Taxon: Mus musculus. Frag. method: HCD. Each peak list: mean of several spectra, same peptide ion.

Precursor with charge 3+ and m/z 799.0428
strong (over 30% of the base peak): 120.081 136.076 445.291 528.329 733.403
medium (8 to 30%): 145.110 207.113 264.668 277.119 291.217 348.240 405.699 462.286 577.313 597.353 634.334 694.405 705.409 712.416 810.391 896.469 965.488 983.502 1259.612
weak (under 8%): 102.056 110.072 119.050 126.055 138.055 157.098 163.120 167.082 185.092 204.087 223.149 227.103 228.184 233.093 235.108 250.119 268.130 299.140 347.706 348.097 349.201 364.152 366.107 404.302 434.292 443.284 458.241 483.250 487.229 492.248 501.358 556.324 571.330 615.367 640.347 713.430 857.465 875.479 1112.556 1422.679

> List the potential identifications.
(+144.10)-GFLDGVYSFEYYPST(+79.97)PGK(+144.10)
Confidence: highly likely, 95%

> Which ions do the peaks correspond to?
291.217: y1
348.240: y2
445.291: y3
223.149: y3²⁺
810.391: y6
405.699: y6²⁺
487.229: y7²⁺
349.201: b2
462.286: b3
577.313: b4
634.334: b5
733.403: b6
896.469: b7
983.502: b8
1259.612: b10
1422.679: b11
528.329: y4-H3PO4
264.668: y4-H3PO4²⁺
615.367: y5-H3PO4
712.416: y6-H3PO4
875.479: y7-H3PO4
965.488: b8-H2O
1112.556: b9-H2O
434.292: a3
705.409: a6
157.098: GV internal
167.082: PS-H2O internal
185.092: PS internal
207.113: SF-CO internal
235.108: SF internal
277.119: FE internal
348.097: PST(+79.97)-H2O internal
364.152: SFE internal
366.107: PST(+79.97) internal
102.056: immonium E
120.081: immonium F
136.076: immonium Y
145.110: tag ion
713.430: y6-H3PO4 M+1

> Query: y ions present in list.
y1, y2, y3, y6 and y7.

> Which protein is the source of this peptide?
Filamin-B (Flnb, Q80X90), residues 505 to 522.

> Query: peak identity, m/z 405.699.
That peak, m/z 405.699, is y6²⁺: the last 6 residues (PSTPGK), charge 2+.

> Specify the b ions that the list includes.
b2, b3, b4, b5, b6, b7, b8, b10 and b11.